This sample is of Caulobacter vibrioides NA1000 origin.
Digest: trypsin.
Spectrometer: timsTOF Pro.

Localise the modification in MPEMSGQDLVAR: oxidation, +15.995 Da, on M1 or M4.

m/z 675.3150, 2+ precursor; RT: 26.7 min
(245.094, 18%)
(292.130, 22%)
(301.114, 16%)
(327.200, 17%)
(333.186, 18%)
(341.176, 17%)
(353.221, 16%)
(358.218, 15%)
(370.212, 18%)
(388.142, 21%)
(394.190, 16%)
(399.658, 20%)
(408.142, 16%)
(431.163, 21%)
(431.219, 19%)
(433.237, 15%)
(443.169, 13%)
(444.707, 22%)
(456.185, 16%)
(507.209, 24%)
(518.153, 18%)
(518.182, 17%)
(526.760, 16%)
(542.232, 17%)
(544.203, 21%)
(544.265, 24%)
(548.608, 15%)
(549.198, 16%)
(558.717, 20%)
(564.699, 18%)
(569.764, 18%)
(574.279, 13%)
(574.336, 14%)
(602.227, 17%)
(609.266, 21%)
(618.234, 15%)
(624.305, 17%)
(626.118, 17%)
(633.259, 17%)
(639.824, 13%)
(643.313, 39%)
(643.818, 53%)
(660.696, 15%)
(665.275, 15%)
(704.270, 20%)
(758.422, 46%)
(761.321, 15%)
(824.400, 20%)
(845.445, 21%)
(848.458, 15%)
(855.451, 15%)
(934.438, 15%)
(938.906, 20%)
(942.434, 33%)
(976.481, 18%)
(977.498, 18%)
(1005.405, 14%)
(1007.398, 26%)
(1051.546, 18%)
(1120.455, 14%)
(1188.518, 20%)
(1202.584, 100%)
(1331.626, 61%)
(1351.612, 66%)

Agreement with b(2) at 245.094, y(9) at 976.481 and y(11) at 1202.584 is found for M1 but not for M4. The modification is on M1: M[Oxidation]PEMSGQDLVAR.

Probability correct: 99%
Annotation:
245.094,b(2)
544.265,y(10)-H2O^2
643.313,precursor-CH4SO^2
643.818,precursor-CH4SO^2 M+1
758.422,y(7)
845.445,y(8)
976.481,y(9)
1005.405,b(9)
1202.584,y(11)